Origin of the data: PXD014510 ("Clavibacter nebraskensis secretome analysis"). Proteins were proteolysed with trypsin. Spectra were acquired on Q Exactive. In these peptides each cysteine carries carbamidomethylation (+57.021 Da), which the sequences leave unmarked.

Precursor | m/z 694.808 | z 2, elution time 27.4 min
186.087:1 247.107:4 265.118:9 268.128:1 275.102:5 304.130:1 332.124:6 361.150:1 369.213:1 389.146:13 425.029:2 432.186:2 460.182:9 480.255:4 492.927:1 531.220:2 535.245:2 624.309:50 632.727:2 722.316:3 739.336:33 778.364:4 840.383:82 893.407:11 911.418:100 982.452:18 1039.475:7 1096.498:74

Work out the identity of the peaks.
mz,ion
186.087,int GGA
265.118,a2
275.102,b2-H2O
332.124,b3-H2O
389.146,b4-H2O
460.182,b5-H2O
480.255,y4
531.220,b6-H2O
624.309,y6
722.316,y7-NH3
739.336,y7
840.383,y8
893.407,y9-H2O
911.418,y9
982.452,y10
1039.475,y11
1096.498,y12

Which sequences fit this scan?
1. EYGGAATDGSSAFR | very strong, 99%

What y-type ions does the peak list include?
y4, y6, y7, y8, y9, y10, y11 and y12.

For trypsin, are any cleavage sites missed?
Count: 0.

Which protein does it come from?
Extracellular nuclease (CMN_00751, A0AAI9EJP9), residues 590 to 603.

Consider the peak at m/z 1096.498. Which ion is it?
The signal at m/z 1096.498 is annotated y12: the last 12 residues (GGAATDGSSAFR), charge 1+.